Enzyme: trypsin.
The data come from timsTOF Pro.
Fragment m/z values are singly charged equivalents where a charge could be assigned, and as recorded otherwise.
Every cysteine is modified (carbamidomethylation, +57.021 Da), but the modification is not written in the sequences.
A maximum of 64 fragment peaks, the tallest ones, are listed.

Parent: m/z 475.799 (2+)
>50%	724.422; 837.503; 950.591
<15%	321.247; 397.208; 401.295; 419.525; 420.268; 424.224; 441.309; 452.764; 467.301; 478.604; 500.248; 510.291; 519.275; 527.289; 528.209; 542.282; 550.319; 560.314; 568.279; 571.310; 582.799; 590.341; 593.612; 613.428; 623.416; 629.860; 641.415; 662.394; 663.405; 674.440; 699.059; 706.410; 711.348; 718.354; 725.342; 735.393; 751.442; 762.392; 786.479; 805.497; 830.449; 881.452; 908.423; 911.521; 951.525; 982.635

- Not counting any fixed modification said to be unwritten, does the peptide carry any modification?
  Yes, as follows: hydroxyisobutyrylation on K3.

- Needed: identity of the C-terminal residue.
  Lysine (K)

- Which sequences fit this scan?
  ILK[hydroxyisobutyryl]ISYK, 0.90

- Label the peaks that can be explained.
  y3+: 397.21
y4+: 510.29
y5+: 724.42
y6+: 837.50
b3+: 441.31
b5+: 641.42
y5-H2O+: 706.41
b5-H2O+: 623.42
b6-H2O+: 786.48
a5+: 613.43
prec+: 950.59